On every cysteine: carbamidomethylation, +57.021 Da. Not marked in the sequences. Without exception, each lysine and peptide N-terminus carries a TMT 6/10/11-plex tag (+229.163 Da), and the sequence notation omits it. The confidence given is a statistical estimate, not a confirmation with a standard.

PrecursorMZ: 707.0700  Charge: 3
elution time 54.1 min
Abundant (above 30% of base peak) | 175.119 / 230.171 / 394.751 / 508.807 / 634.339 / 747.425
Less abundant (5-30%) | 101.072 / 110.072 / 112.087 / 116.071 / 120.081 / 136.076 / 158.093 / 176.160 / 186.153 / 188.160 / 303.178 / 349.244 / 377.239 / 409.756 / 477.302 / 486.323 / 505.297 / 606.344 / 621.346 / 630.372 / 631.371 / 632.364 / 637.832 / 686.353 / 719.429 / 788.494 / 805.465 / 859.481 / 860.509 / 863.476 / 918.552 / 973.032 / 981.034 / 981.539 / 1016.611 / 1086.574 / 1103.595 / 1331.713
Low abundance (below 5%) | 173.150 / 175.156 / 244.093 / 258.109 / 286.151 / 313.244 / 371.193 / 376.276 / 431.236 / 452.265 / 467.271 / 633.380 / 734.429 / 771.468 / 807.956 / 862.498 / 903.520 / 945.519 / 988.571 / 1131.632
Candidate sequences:
1. FQELLQDLDKQQR | high
Chemical formula: C88[13C]8H157N23[15N]2O28
Monoisotopic mass: 2118.1839 Da
Precursor mass error: +2.0 ppm
Bond coverage: 12 of 12
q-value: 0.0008
Protein match: Large ribosomal subunit protein mL64 (Gadd45gip1, Q9CR59)
Position in protein: 175-187
Neutral mass: 2118.188 Da
Matched peaks: Imm-Q (101.072), Imm-R-NH3 (112.087), Imm-F (120.081), y1-NH3 (158.093), y1 (175.119), whole tag (230.171), int(QD) (244.093), int(QE) (258.109), y2-NH3 (286.151), y2 (303.178), a1 (349.244), int(QEL) (371.193), b1 (377.239), y4^2+ (394.751), y3 (431.236), y5^2+ (452.265), a2 (477.302), int(KQ) (486.323), b2 (505.297), y6^2+ (508.807), a3 (606.344), y8-H2O^2+ (621.346), b3 (634.339), a4 (719.429), y10-H2O^2+ (734.429), b4 (747.425), y4-NH3 (771.468), y4 (788.494), y11^2+ (807.956), b5 (860.509), y12-NH3^2+ (863.476), y5 (903.520), b6 (988.571), y6 (1016.611), b7-NH3 (1086.574), b7 (1103.595), y7 (1131.632), b9 (1331.713)

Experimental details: The sample under study is from Mus musculus. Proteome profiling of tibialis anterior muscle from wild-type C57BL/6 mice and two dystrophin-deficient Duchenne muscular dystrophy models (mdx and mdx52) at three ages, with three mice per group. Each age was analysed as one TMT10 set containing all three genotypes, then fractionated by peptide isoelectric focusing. Sample conditions: strain: C57BL/6 background; material: tibialis anterior muscle; health: mixed: healthy and Duchenne muscular dystrophy models; time: 16 weeks of age; multiplexed genotypes: wild type, mdx, mdx52 (3 mice each); fraction: IEF fraction 50. Enzyme: trypsin. Measured on Q Exactive (HCD).